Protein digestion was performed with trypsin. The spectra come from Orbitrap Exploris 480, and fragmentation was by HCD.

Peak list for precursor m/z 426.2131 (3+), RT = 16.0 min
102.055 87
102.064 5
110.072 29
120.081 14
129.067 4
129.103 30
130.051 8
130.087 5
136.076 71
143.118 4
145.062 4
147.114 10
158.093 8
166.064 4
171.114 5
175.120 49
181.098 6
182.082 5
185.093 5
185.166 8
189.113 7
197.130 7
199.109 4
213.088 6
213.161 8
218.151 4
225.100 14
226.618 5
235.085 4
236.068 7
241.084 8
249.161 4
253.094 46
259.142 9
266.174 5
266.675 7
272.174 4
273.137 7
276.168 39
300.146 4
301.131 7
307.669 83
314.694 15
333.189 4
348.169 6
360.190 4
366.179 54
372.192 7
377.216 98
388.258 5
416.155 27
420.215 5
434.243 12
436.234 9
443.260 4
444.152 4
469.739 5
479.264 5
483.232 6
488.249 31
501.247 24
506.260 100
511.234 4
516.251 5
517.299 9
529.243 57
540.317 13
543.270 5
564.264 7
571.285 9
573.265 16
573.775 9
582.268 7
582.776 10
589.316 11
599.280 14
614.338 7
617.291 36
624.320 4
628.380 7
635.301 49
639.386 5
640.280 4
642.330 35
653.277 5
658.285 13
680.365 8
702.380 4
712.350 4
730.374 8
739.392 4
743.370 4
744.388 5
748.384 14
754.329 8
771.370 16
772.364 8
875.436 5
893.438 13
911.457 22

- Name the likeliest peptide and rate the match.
  1) LDHYLEETTR: near certain, 99%

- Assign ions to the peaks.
  - 102.055: E immonium
- 110.072: H immonium
- 136.076: Y immonium
- 158.093: y1-NH3
- 175.120: y1
- 189.113: y3++
- 225.100: DH-CO internal
- 253.094: DH internal
- 259.142: y2-NH3
- 273.137: HY-CO internal
- 276.168: y2
- 301.131: HY internal
- 348.169: b3-H2O
- 360.190: y3-NH3
- 366.179: b3
- 377.216: y3
- 416.155: DHY internal
- 488.249: y4-H2O
- 501.247: a4
- 506.260: y4
- 511.234: b4-H2O
- 516.251: y8-NH3++
- 529.243: b4
- 573.265: y9-H2O++
- 582.268: y9++
- 617.291: y5-H2O
- 624.320: b5-H2O
- 635.301: y5
- 642.330: b5
- 730.374: y6-H2O
- 748.384: y6
- 771.370: b6
- 893.438: y7-H2O
- 911.457: y7

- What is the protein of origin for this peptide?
  Phosphoenolpyruvate synthase (C3Y92_12885, A0A4P6HLI7, Solidesulfovibrio carbinolicus), residues 725 to 734.

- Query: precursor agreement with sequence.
  The m/z calculates to 426.2105, so the error is +6.2 ppm.

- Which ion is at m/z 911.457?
  Assignment for m/z 911.457: y7, i.e. the last 7 residues (YLEETTR), charge 1+.

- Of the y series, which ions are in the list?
  y1, y2, y3, y4, y5, y6, y7 and y9.